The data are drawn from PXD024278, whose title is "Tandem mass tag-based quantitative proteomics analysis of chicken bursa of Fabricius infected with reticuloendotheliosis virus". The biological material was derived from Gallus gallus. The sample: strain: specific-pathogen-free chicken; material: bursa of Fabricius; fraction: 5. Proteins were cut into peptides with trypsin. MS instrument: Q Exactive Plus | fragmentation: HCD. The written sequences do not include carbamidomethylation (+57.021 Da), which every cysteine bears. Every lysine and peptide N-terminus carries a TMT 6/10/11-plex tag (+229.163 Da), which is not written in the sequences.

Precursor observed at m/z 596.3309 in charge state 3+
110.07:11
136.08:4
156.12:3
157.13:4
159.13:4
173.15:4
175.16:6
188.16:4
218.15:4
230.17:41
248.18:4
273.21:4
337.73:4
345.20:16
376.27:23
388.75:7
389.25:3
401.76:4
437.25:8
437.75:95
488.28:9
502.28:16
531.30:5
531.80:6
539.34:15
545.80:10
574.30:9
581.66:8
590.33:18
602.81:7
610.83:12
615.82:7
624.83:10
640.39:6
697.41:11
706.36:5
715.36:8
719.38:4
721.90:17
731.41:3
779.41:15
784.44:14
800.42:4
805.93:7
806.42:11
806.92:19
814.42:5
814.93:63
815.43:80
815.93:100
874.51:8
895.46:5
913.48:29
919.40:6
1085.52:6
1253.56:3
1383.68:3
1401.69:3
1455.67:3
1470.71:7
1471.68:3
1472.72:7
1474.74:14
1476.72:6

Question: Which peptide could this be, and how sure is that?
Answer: DKGDESGTYK [very strong]

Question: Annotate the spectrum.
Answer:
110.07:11 ?
136.08:4 Y immonium
156.12:3 ?
157.13:4 ?
159.13:4 ?
173.15:4 ?
175.16:6 ?
188.16:4 ?
218.15:4 ?
230.17:41 whole tag
248.18:4 ?
273.21:4 ?
337.73:4 ?
345.20:16 b1
376.27:23 y1
388.75:7 ?
389.25:3 ?
401.76:4 ?
437.25:8 ?
437.75:95 b4^2+
488.28:9 ?
502.28:16 b5^2+
531.30:5 ?
531.80:6 ?
539.34:15 y2
545.80:10 b6^2+
574.30:9 b7^2+
581.66:8 ?
590.33:18 prec-18^3+
602.81:7 ?
610.83:12 ?
615.82:7 b8-18^2+
624.83:10 b8^2+
640.39:6 y3
697.41:11 y4
706.36:5 b9^2+
715.36:8 ?
719.38:4 ?
721.90:17 y9^2+
731.41:3 ?
779.41:15 ?
784.44:14 y5
800.42:4 ?
805.93:7 ?
806.42:11 ?
806.92:19 ?
814.42:5 ?
814.93:63 ?
815.43:80 ?
815.93:100 ?
874.51:8 b4
895.46:5 ?
913.48:29 y6
919.40:6 ?
1085.52:6 y8
1253.56:3 ?
1383.68:3 ?
1401.69:3 ?
1455.67:3 ?
1470.71:7 ?
1471.68:3 ?
1472.72:7 ?
1474.74:14 ?
1476.72:6 ?

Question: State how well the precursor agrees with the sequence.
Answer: Error in ppm: -0.5 (calculated m/z 596.3312).

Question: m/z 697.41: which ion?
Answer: m/z 697.41 is y4: the last 4 residues (GTYK), charge 1+.

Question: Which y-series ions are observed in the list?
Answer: y1, y2, y3, y4, y5, y6, y8 and y9.

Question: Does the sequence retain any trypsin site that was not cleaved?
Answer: 1, located after K2.